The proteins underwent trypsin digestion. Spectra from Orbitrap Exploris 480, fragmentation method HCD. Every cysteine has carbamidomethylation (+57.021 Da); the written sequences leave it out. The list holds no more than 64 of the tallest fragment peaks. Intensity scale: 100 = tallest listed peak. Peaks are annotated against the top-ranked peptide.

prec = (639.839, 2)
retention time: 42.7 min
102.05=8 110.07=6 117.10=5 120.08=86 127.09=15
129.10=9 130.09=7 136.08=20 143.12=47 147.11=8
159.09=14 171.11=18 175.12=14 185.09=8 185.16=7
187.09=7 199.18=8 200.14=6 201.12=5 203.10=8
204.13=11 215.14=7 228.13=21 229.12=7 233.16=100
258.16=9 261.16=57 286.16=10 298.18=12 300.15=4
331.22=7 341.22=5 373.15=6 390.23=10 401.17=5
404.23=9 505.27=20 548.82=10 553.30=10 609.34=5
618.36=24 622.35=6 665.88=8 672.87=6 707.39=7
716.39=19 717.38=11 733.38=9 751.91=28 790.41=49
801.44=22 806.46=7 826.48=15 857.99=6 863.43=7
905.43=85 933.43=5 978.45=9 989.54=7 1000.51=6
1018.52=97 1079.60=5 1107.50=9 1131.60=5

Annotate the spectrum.
120.08 -> imm. F, 175.12 -> y1, 185.09 -> int(TT-H2O), 201.12 -> int(LD-CO), 203.10 -> int(TT), 215.14 -> int(LT), 229.12 -> int(LD), 233.16 -> a2, 261.16 -> b2, 401.17 -> int(LDGD), 404.23 -> y4, 505.27 -> y5, 618.36 -> y6, 733.38 -> y7, 790.41 -> y8, 905.43 -> y9, 1000.51 -> y10-H2O, 1018.52 -> y10, 1131.60 -> y11

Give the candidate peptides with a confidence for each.
FLLDGDLTTAGR - 0.99

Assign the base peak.
m/z 233.16 is assigned as a2, that is, the first 2 residues (FL), charge 1+, minus CO.